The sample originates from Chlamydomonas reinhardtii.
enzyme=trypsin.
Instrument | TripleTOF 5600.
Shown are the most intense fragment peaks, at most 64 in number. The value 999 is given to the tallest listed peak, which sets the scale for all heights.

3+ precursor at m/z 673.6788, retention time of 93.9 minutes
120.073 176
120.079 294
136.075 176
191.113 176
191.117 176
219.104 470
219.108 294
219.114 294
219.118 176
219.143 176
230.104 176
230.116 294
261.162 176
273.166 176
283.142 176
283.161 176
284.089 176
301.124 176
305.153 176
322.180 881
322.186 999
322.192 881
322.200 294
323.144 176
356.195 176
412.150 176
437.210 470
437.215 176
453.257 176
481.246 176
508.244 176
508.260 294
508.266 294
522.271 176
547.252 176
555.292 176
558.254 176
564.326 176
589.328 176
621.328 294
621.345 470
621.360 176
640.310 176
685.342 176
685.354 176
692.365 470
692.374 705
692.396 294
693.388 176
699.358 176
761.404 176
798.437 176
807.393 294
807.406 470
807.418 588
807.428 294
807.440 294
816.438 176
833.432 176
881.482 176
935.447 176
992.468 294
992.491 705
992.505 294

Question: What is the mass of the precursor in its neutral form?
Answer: The calculation (m/z − 1.00728) × 3 returns 2018.015 Da.

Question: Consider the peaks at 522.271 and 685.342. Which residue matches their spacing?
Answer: The separation is 163.071, consistent with tyrosine (Y) at residue mass 163.063.

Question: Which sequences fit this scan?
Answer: FAVFGYITQGQDALADFR
Confidence: high

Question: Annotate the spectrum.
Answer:
m/z 322.19: y(2)
m/z 437.22: y(3)
m/z 508.24: y(4)
m/z 621.33: y(5)
m/z 692.37: y(6)
m/z 807.41: y(7)
m/z 935.45: y(8)
m/z 992.49: y(9)
m/z 219.11: b(2)
m/z 522.27: b(5)
m/z 685.34: b(6)
m/z 191.12: a(2)
m/z 481.25: internal FGYI
m/z 120.08: immonium F
m/z 136.08: immonium Y